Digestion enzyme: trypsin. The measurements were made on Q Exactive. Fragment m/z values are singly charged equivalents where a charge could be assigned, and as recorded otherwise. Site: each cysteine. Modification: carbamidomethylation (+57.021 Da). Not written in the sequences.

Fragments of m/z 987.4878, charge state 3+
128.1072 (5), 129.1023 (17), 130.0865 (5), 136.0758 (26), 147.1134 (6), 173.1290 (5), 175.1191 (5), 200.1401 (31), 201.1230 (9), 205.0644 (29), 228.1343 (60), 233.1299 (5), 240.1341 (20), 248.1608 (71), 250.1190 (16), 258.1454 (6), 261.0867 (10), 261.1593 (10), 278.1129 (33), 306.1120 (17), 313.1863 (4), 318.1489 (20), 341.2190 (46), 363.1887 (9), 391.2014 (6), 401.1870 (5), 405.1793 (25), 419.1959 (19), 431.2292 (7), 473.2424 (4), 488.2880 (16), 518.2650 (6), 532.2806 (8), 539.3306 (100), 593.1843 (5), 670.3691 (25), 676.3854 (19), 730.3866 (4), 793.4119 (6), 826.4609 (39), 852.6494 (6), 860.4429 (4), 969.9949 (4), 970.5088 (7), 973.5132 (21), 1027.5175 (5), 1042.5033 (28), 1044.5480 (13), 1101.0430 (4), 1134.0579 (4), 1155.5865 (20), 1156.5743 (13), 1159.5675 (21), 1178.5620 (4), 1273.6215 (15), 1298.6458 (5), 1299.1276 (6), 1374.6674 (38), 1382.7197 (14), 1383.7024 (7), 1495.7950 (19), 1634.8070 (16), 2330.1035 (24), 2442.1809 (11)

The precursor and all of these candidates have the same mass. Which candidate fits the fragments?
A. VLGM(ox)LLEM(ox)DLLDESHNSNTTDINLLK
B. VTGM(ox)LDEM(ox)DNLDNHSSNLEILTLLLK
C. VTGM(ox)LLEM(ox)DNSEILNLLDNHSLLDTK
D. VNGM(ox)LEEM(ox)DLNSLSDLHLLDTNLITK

Option C. The b and y ion matches total 3 for A, 5 for B, 16 for C and 2 for D.

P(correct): 0.99
Explained peaks: y1-H2O at 129.1023; y1-NH3 at 130.0865; y1 at 147.1134; a2 at 173.1290; b2 at 201.1230; b3-H2O at 240.1341; y2 at 248.1608; b3 at 258.1454; internal TGM(ox) at 306.1120; internal GM(ox)L at 318.1489; internal ILN at 341.2190; y3 at 363.1887; b4 at 405.1793; internal TGM(ox)L at 419.1959; internal GM(ox)LL at 431.2292; b5 at 518.2650; y6 at 676.3854; y17^2+ at 969.9949; y18^2+ at 1027.5175; y9 at 1042.5033; y19^2+ at 1101.0430; b20-H2O^2+ at 1134.0579; y10 at 1155.5865; y20-H2O^2+ at 1156.5743; y12 at 1382.7197; y13 at 1495.7950; y20 at 2330.1035